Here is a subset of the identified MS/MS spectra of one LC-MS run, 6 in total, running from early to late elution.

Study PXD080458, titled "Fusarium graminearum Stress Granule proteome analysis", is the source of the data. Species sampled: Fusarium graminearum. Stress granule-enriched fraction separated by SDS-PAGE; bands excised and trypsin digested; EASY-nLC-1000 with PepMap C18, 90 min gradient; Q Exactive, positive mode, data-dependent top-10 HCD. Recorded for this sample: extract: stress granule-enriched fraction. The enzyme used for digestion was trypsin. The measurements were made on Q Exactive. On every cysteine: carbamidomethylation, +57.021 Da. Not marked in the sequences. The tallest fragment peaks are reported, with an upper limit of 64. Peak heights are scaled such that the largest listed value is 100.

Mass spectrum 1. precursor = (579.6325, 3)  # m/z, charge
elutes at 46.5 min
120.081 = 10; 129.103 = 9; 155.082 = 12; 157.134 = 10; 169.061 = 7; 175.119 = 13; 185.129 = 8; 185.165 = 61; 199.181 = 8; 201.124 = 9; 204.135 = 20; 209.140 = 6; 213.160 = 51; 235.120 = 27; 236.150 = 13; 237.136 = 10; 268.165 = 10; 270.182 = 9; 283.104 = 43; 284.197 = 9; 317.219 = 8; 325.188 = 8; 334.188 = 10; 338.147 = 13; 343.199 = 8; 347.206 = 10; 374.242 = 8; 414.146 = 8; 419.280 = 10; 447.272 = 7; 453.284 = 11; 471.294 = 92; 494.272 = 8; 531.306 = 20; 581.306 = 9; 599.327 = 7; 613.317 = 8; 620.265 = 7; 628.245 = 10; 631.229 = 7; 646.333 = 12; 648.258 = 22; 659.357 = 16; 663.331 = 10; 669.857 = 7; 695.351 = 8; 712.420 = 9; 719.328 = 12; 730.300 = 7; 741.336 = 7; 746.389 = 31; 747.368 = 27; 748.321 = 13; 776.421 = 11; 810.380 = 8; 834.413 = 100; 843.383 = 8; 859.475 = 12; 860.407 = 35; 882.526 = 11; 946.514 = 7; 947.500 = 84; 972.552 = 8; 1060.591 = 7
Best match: EGNMPHVIISGMPGIGK (prob. 99%)
Organism: Gibberella zeae
Interpreted peaks:
120.081 = 10 [n/a]; 129.103 = 9 [y1-H2O]; 155.082 = 12 [n/a]; 157.134 = 10 [n/a]; 169.061 = 7 [b2-H2O]; 175.119 = 13 [n/a]; 185.129 = 8 [n/a]; 185.165 = 61 [n/a]; 199.181 = 8 [n/a]; 201.124 = 9 [n/a]; 204.135 = 20 [y2]; 209.140 = 6 [n/a]; 213.160 = 51 [n/a]; 235.120 = 27 [n/a]; 236.150 = 13 [y5 2+]; 237.136 = 10 [n/a]; 268.165 = 10 [internal PGI]; 270.182 = 9 [n/a]; 283.104 = 43 [b3-H2O]; 284.197 = 9 [n/a]; 317.219 = 8 [y3]; 325.188 = 8 [internal PGIG]; 334.188 = 10 [internal PHV]; 338.147 = 13 [n/a]; 343.199 = 8 [n/a]; 347.206 = 10 [n/a]; 374.242 = 8 [y4]; 414.146 = 8 [b4-H2O]; 419.280 = 10 [n/a]; 447.272 = 7 [internal PHVI]; 453.284 = 11 [n/a]; 471.294 = 92 [y5]; 494.272 = 8 [n/a]; 531.306 = 20 [n/a]; 581.306 = 9 [n/a]; 599.327 = 7 [n/a]; 613.317 = 8 [n/a]; 620.265 = 7 [n/a]; 628.245 = 10 [n/a]; 631.229 = 7 [n/a]; 646.333 = 12 [n/a]; 648.258 = 22 [b6-H2O]; 659.357 = 16 [y7]; 663.331 = 10 [n/a]; 669.857 = 7 [n/a]; 695.351 = 8 [n/a]; 712.420 = 9 [n/a]; 719.328 = 12 [n/a]; 730.300 = 7 [n/a]; 741.336 = 7 [n/a]; 746.389 = 31 [y8]; 747.368 = 27 [n/a]; 748.321 = 13 [n/a]; 776.421 = 11 [n/a]; 810.380 = 8 [n/a]; 834.413 = 100 [n/a]; 843.383 = 8 [n/a]; 859.475 = 12 [y9]; 860.407 = 35 [b8-H2O]; 882.526 = 11 [n/a]; 946.514 = 7 [n/a]; 947.500 = 84 [n/a]; 972.552 = 8 [y10]; 1060.591 = 7 [n/a]

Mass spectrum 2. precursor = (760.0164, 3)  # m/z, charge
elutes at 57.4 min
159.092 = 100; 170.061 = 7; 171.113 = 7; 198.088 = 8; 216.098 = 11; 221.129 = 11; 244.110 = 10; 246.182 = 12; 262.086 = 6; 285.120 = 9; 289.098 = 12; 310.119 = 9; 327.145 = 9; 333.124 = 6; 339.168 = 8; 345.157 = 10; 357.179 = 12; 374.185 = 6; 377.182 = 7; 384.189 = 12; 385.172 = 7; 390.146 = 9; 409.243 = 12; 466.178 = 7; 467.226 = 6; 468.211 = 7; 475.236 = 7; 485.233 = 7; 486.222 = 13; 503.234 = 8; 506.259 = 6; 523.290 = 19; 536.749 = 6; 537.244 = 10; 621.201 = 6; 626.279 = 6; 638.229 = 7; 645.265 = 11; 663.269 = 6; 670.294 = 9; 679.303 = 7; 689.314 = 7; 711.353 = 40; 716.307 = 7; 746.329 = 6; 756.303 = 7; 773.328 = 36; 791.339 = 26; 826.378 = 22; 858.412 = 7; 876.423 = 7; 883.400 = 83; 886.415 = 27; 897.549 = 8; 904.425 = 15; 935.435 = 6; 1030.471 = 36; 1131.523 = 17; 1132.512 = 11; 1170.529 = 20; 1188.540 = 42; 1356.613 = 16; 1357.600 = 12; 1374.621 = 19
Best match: QSSVTCAGIWGTFGDGMNYVK (prob. 99%)
Organism: Gibberella zeae
Interpreted peaks:
159.092 = 100 [immonium W]; 170.061 = 7 [n/a]; 171.113 = 7 [internal GI]; 198.088 = 8 [b2-H2O]; 216.098 = 11 [b2]; 221.129 = 11 [n/a]; 244.110 = 10 [internal WG]; 246.182 = 12 [y2]; 262.086 = 6 [internal TC]; 285.120 = 9 [b3-H2O]; 289.098 = 12 [internal CAG]; 310.119 = 9 [n/a]; 327.145 = 9 [internal WGT-H2O]; 333.124 = 6 [internal TCA]; 339.168 = 8 [n/a]; 345.157 = 10 [internal WGT]; 357.179 = 12 [n/a]; 374.185 = 6 [n/a]; 377.182 = 7 [internal NYV]; 384.189 = 12 [b4-H2O]; 385.172 = 7 [b4-NH3]; 390.146 = 9 [internal TCAG]; 409.243 = 12 [y3]; 466.178 = 7 [internal GMNY]; 467.226 = 6 [n/a]; 468.211 = 7 [n/a]; 475.236 = 7 [n/a]; 485.233 = 7 [b5-H2O]; 486.222 = 13 [b5-NH3]; 503.234 = 8 [n/a]; 506.259 = 6 [y4-NH3]; 523.290 = 19 [y4]; 536.749 = 6 [n/a]; 537.244 = 10 [n/a]; 621.201 = 6 [n/a]; 626.279 = 6 [n/a]; 638.229 = 7 [n/a]; 645.265 = 11 [b6-H2O]; 663.269 = 6 [n/a]; 670.294 = 9 [n/a]; 679.303 = 7 [y12-NH3 2+]; 689.314 = 7 [n/a]; 711.353 = 40 [y6]; 716.307 = 7 [b7-H2O]; 746.329 = 6 [n/a]; 756.303 = 7 [n/a]; 773.328 = 36 [b8-H2O]; 791.339 = 26 [b8]; 826.378 = 22 [y7]; 858.412 = 7 [n/a]; 876.423 = 7 [a9]; 883.400 = 83 [y8]; 886.415 = 27 [b9-H2O]; 897.549 = 8 [n/a]; 904.425 = 15 [b9]; 935.435 = 6 [n/a]; 1030.471 = 36 [y9]; 1131.523 = 17 [y10]; 1132.512 = 11 [n/a]; 1170.529 = 20 [y11-H2O]; 1188.540 = 42 [y11]; 1356.613 = 16 [y12-H2O]; 1357.600 = 12 [y12-NH3]; 1374.621 = 19 [y12]

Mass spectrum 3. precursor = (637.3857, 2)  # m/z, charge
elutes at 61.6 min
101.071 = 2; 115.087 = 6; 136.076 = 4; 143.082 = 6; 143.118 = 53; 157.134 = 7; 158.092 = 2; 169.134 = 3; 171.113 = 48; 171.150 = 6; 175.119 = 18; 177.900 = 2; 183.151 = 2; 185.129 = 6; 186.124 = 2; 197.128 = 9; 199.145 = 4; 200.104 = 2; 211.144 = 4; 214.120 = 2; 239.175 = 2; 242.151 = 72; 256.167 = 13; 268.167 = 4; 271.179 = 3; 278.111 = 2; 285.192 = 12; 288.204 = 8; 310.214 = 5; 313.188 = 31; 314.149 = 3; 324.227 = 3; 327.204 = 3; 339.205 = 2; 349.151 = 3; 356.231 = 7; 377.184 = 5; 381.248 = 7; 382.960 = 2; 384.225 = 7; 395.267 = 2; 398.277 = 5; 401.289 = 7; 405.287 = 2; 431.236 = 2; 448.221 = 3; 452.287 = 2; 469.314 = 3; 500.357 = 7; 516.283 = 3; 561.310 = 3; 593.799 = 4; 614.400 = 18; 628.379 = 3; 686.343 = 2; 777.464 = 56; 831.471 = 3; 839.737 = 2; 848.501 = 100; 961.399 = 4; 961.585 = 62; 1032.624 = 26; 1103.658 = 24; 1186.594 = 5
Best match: GIAALAYNVLLR (prob. 99%)
Interpreted peaks:
101.071 = 2 [n/a]; 115.087 = 6 [internal AA-CO]; 136.076 = 4 [immonium Y]; 143.082 = 6 [internal AA]; 143.118 = 53 [a2]; 157.134 = 7 [internal IA-CO]; 158.092 = 2 [y1-NH3]; 169.134 = 3 [n/a]; 171.113 = 48 [b2]; 171.150 = 6 [n/a]; 175.119 = 18 [y1]; 177.900 = 2 [n/a]; 183.151 = 2 [n/a]; 185.129 = 6 [internal IA]; 186.124 = 2 [internal NV-CO]; 197.128 = 9 [n/a]; 199.145 = 4 [n/a]; 200.104 = 2 [n/a]; 211.144 = 4 [n/a]; 214.120 = 2 [internal NV]; 239.175 = 2 [n/a]; 242.151 = 72 [b3]; 256.167 = 13 [internal IAA]; 268.167 = 4 [n/a]; 271.179 = 3 [y2-NH3]; 278.111 = 2 [n/a]; 285.192 = 12 [a4]; 288.204 = 8 [y2]; 310.214 = 5 [n/a]; 313.188 = 31 [b4]; 314.149 = 3 [n/a]; 324.227 = 3 [n/a]; 327.204 = 3 [internal NVL]; 339.205 = 2 [n/a]; 349.151 = 3 [internal AYN]; 356.231 = 7 [n/a]; 377.184 = 5 [internal YNV]; 381.248 = 7 [n/a]; 382.960 = 2 [n/a]; 384.225 = 7 [n/a]; 395.267 = 2 [n/a]; 398.277 = 5 [n/a]; 401.289 = 7 [y3]; 405.287 = 2 [n/a]; 431.236 = 2 [n/a]; 448.221 = 3 [internal AYNV]; 452.287 = 2 [n/a]; 469.314 = 3 [n/a]; 500.357 = 7 [y4]; 516.283 = 3 [n/a]; 561.310 = 3 [n/a]; 593.799 = 4 [n/a]; 614.400 = 18 [y5]; 628.379 = 3 [p-H2O 2+]; 686.343 = 2 [n/a]; 777.464 = 56 [y6]; 831.471 = 3 [y7-NH3]; 839.737 = 2 [n/a]; 848.501 = 100 [y7]; 961.399 = 4 [n/a]; 961.585 = 62 [y8]; 1032.624 = 26 [y9]; 1103.658 = 24 [y10]; 1186.594 = 5 [n/a]

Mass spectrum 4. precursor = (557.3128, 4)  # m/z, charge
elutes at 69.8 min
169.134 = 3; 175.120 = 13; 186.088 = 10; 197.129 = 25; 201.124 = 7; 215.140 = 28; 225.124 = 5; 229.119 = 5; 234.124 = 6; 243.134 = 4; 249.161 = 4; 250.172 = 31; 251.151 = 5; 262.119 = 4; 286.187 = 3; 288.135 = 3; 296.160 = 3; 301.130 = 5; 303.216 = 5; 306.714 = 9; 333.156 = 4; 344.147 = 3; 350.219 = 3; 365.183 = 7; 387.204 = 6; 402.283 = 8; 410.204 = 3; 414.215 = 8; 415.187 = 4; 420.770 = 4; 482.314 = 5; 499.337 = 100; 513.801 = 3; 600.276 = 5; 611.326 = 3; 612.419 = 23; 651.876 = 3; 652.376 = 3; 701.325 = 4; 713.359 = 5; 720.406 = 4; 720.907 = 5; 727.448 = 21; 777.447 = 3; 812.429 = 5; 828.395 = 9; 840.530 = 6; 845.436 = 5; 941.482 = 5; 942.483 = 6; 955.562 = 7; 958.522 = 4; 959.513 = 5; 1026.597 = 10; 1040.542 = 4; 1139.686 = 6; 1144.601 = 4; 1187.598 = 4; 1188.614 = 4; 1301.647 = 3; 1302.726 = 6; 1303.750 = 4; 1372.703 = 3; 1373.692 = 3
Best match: ELANFVLHYIADLDIPVKR (prob. 99%)
Organism: Gibberella zeae
Interpreted peaks:
169.134 = 3 [internal PV-CO]; 175.120 = 13 [y1]; 186.088 = 10 [internal AN]; 197.129 = 25 [internal PV]; 201.124 = 7 [internal DL-CO]; 215.140 = 28 [a2]; 225.124 = 5 [b2-H2O]; 229.119 = 5 [internal DL]; 234.124 = 6 [internal NF-CO]; 243.134 = 4 [b2]; 249.161 = 4 [n/a]; 250.172 = 31 [y4 2+]; 251.151 = 5 [internal LH]; 262.119 = 4 [internal NF]; 286.187 = 3 [y2-NH3]; 288.135 = 3 [n/a]; 296.160 = 3 [b3-H2O]; 301.130 = 5 [internal HY]; 303.216 = 5 [y2]; 306.714 = 9 [y5 2+]; 333.156 = 4 [internal ANF]; 344.147 = 3 [internal DLD]; 350.219 = 3 [internal VLH]; 365.183 = 7 [n/a]; 387.204 = 6 [n/a]; 402.283 = 8 [y3]; 410.204 = 3 [b4-H2O]; 414.215 = 8 [internal LHY]; 415.187 = 4 [n/a]; 420.770 = 4 [y7 2+]; 482.314 = 5 [y4-NH3]; 499.337 = 100 [y4]; 513.801 = 3 [y9 2+]; 600.276 = 5 [n/a]; 611.326 = 3 [n/a]; 612.419 = 23 [y5]; 651.876 = 3 [y11 2+]; 652.376 = 3 [y11 2+ isotope]; 701.325 = 4 [n/a]; 713.359 = 5 [n/a]; 720.406 = 4 [y12 2+]; 720.907 = 5 [y12 2+ isotope]; 727.448 = 21 [y6]; 777.447 = 3 [n/a]; 812.429 = 5 [n/a]; 828.395 = 9 [n/a]; 840.530 = 6 [y7]; 845.436 = 5 [n/a]; 941.482 = 5 [n/a]; 942.483 = 6 [n/a]; 955.562 = 7 [y8]; 958.522 = 4 [n/a]; 959.513 = 5 [n/a]; 1026.597 = 10 [y9]; 1040.542 = 4 [n/a]; 1139.686 = 6 [y10]; 1144.601 = 4 [n/a]; 1187.598 = 4 [n/a]; 1188.614 = 4 [n/a]; 1301.647 = 3 [n/a]; 1302.726 = 6 [n/a]; 1303.750 = 4 [n/a]; 1372.703 = 3 [n/a]; 1373.692 = 3 [n/a]

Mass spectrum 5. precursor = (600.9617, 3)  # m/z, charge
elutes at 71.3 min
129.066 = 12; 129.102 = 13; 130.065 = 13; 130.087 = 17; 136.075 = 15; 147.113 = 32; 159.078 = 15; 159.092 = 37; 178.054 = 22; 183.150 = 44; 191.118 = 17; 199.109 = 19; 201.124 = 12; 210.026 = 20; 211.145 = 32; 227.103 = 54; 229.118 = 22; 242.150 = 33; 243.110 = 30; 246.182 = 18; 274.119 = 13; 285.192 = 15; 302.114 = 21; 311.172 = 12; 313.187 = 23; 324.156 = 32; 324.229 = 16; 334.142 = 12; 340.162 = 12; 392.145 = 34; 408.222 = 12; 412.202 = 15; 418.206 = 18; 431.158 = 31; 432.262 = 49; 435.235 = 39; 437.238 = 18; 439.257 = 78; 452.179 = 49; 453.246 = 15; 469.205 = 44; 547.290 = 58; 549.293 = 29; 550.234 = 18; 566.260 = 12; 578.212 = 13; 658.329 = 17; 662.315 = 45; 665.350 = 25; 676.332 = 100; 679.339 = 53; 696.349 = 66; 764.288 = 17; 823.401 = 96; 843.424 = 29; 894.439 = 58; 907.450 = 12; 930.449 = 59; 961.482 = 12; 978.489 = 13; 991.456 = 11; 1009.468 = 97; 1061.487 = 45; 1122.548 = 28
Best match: AGNPEPLLDAFEDWVK (prob. 90%)
Organism: Gibberella zeae
Interpreted peaks:
129.066 = 12 [b2]; 129.102 = 13 [y1-H2O]; 130.065 = 13 [n/a]; 130.087 = 17 [y1-NH3]; 136.075 = 15 [n/a]; 147.113 = 32 [y1]; 159.078 = 15 [n/a]; 159.092 = 37 [immonium W]; 178.054 = 22 [n/a]; 183.150 = 44 [internal PL-CO]; 191.118 = 17 [n/a]; 199.109 = 19 [internal PE-CO]; 201.124 = 12 [internal LD-CO]; 210.026 = 20 [n/a]; 211.145 = 32 [internal PL]; 227.103 = 54 [internal PE]; 229.118 = 22 [internal LD]; 242.150 = 33 [n/a]; 243.110 = 30 [b3]; 246.182 = 18 [y2]; 274.119 = 13 [internal DW-CO]; 285.192 = 15 [n/a]; 302.114 = 21 [internal DW]; 311.172 = 12 [n/a]; 313.187 = 23 [n/a]; 324.156 = 32 [internal PEP]; 324.229 = 16 [internal PLL]; 334.142 = 12 [internal DAF]; 340.162 = 12 [b4]; 392.145 = 34 [internal FED]; 408.222 = 12 [n/a]; 412.202 = 15 [y6 2+]; 418.206 = 18 [n/a]; 431.158 = 31 [internal EDW]; 432.262 = 49 [y3]; 435.235 = 39 [n/a]; 437.238 = 18 [internal PEPL]; 439.257 = 78 [internal PLLD]; 452.179 = 49 [b5-NH3]; 453.246 = 15 [n/a]; 469.205 = 44 [b5]; 547.290 = 58 [y4]; 549.293 = 29 [n/a]; 550.234 = 18 [n/a]; 566.260 = 12 [b6]; 578.212 = 13 [n/a]; 658.329 = 17 [n/a]; 662.315 = 45 [b7-NH3]; 665.350 = 25 [internal PEPLLD]; 676.332 = 100 [y5]; 679.339 = 53 [b7]; 696.349 = 66 [n/a]; 764.288 = 17 [n/a]; 823.401 = 96 [y6]; 843.424 = 29 [n/a]; 894.439 = 58 [y7]; 907.450 = 12 [b9]; 930.449 = 59 [n/a]; 961.482 = 12 [n/a]; 978.489 = 13 [b10]; 991.456 = 11 [y8-H2O]; 1009.468 = 97 [y8]; 1061.487 = 45 [n/a]; 1122.548 = 28 [y9]

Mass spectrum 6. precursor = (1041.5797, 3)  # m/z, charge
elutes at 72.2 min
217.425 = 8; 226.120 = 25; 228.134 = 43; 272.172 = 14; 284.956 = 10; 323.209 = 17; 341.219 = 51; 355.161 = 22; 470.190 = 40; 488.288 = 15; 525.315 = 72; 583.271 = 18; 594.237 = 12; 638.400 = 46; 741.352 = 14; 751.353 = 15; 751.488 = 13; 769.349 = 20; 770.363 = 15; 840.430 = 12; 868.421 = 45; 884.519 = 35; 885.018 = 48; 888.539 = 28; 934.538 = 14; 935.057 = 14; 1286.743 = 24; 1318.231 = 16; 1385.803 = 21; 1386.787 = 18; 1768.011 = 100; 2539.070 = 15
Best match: QVLFPQEDLWVPVSVVNGNIHILPGVPR (prob. 90%)
Organism: Gibberella zeae
Interpreted peaks:
217.425 = 8 [n/a]; 226.120 = 25 [internal PQ]; 228.134 = 43 [b2]; 272.172 = 14 [y2]; 284.956 = 10 [n/a]; 323.209 = 17 [b3-H2O]; 341.219 = 51 [b3]; 355.161 = 22 [internal PQE]; 470.190 = 40 [internal PQED]; 488.288 = 15 [b4]; 525.315 = 72 [y5]; 583.271 = 18 [internal PQEDL]; 594.237 = 12 [n/a]; 638.400 = 46 [y6]; 741.352 = 14 [n/a]; 751.353 = 15 [n/a]; 751.488 = 13 [y7]; 769.349 = 20 [internal PQEDLW]; 770.363 = 15 [n/a]; 840.430 = 12 [n/a]; 868.421 = 45 [n/a]; 884.519 = 35 [y17 2+]; 885.018 = 48 [y17 2+ isotope]; 888.539 = 28 [y8]; 934.538 = 14 [n/a]; 935.057 = 14 [n/a]; 1286.743 = 24 [y12]; 1318.231 = 16 [y24 2+]; 1385.803 = 21 [y13]; 1386.787 = 18 [n/a]; 1768.011 = 100 [y17]; 2539.070 = 15 [n/a]